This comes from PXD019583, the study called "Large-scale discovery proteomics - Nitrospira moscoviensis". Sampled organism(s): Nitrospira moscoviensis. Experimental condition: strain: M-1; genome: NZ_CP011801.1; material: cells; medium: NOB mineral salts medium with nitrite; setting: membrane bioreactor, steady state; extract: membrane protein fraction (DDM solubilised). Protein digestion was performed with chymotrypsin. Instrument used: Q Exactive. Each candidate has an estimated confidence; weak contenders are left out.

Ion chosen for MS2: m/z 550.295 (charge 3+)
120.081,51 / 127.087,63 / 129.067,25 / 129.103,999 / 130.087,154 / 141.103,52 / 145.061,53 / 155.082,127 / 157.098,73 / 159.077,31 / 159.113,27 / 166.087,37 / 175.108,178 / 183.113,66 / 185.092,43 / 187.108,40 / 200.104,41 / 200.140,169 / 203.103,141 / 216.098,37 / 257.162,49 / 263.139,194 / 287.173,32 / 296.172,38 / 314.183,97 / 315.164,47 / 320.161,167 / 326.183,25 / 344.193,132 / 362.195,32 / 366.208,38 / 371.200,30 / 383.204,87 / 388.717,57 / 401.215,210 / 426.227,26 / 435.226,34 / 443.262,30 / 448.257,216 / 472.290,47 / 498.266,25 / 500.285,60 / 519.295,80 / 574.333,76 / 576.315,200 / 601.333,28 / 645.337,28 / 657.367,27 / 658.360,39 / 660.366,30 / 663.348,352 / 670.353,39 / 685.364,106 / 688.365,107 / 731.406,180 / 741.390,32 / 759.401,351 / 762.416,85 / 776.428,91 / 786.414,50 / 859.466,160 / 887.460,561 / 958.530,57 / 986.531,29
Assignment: TTLRESAQVSGAKGPF
Posterior probability: 99%
Modifications: none
Elemental formula: C71H117N21O24
Theoretical neutral mass: 1647.8580 Da
Backbone bonds with an ion: 13 of 15
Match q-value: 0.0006
Species: Nitrospira moscoviensis
Residues whose order the peaks leave open: L3-R4
Fragment assignments: 120.081 = F immonium | 127.087 = int(GP-CO) | 129.067 = int(GA) | 145.061 = int(SG) | 155.082 = int(GP) | 159.077 = int(SA) | 159.113 = int(VS-CO) | 166.087 = y1 | 175.108 = a2 | 185.092 = b2-H2O | 187.108 = int(VS) | 200.104 = int(AQ) | 200.140 = int(AK) | 203.103 = b2 | 216.098 = int(SGA) | 257.162 = int(GAK) | 263.139 = y2 | 314.183 = int(GAKG) | 320.161 = y3 | 344.193 = int(SGAK) | 371.200 = b7-H2O++ | 435.226 = b8-H2O++ | 448.257 = y4 | 472.290 = b4 | 500.285 = int(TLRE) | 519.295 = y5 | 576.315 = y6 | 601.333 = b5 | 645.337 = y7-H2O | 660.366 = a6 | 663.348 = y7 | 670.353 = b6-H2O | 685.364 = b14-NH3++ | 688.365 = b6 | 731.406 = a7 | 741.390 = b7-H2O | 759.401 = b7 | 762.416 = y8 | 859.466 = a8 | 887.460 = b8 | 958.530 = a9 | 986.531 = b9